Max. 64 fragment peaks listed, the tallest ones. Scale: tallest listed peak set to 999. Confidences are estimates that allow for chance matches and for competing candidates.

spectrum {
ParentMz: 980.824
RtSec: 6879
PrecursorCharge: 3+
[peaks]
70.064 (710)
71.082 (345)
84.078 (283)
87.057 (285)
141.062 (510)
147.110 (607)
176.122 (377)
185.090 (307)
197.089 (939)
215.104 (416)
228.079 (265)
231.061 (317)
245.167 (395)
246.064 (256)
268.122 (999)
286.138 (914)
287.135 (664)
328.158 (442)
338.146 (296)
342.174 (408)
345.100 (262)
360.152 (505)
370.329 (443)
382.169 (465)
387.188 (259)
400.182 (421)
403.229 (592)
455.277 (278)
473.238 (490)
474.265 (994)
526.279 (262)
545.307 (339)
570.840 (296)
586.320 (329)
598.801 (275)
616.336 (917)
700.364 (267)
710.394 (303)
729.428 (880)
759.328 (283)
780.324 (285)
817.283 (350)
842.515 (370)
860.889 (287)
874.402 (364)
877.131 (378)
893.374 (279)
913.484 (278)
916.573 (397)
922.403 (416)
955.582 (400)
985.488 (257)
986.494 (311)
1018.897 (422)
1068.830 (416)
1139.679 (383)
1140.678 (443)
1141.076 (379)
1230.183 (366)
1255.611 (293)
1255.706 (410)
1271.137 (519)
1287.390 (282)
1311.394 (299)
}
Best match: [Acetyl]-ATANPFDLLLDDDNEDPSLLIAAAQQK (confidence 0.99)
Bonds covered: 14 of 26; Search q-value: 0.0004; Source protein: Hyaluronan/mRNA-binding protein domain-containing protein (L484_024026, W9RPW5); Residues: 2-28
Identified fragments: 70.064 (imm(P)) | 147.110 (y1) | 197.089 (b2-H2O) | 215.104 (b2) | 286.138 (b3) | 287.135 (internal TAN) | 328.158 (internal AQQ) | 342.174 (internal AAAQ) | 360.152 (internal PFD) | 382.169 (b4-H2O) | 400.182 (b4) | 403.229 (y3) | 473.238 (internal PFDL) | 474.265 (y4) | 545.307 (y5) | 586.320 (internal PFDLL) | 616.336 (y6) | 729.428 (y7) | 759.328 (b7) | 842.515 (y8) | 955.582 (y9) | 985.488 (b9) | 986.494 (b9+i) | 1139.679 (y11) | 1140.678 (y11+i) | 1271.137 (y23^2)

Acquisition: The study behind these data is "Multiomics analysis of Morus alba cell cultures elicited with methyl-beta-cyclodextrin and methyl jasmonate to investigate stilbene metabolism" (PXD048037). The sample is from Morus alba. Sample conditions: material: suspension culture cells; extract: total protein, phenol extraction, tryptic digest; time: 24 h. The protease here was trypsin. Spectra were recorded on 6550 iFunnel Q-TOF LC/MS using CID fragmentation.